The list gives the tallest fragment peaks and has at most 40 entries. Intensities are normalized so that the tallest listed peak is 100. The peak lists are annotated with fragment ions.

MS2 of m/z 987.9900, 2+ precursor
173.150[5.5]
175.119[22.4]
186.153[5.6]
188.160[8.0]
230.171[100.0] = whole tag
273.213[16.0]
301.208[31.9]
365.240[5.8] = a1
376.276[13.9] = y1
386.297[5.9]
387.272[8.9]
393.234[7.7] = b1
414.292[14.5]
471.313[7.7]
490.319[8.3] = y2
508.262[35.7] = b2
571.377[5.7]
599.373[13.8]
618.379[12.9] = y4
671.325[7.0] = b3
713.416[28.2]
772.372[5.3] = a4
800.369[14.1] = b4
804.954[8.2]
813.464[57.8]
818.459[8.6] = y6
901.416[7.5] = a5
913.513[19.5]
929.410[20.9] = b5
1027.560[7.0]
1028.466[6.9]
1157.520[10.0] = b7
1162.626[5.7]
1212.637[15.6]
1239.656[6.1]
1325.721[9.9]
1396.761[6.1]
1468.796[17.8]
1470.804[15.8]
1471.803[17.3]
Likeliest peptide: (+229.16)-YDYEEVEAEGANK(+229.16)
P(correct): 0.99
Theoretical neutral mass: 1973.9624 Da
Share of listed intensity explained: 41%
Bonds covered: 9 of 12
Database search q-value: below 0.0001
Protein: Phosphoglucomutase-1 (Pgm1, Q9D0F9)
Species: Mus musculus
Precursor neutral mass: 1973.965 Da

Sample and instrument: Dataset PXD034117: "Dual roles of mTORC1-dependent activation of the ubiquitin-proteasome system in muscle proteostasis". Organism(s): Mus musculus. The protease here was trypsin. Note that the instrument was Q Exactive HF.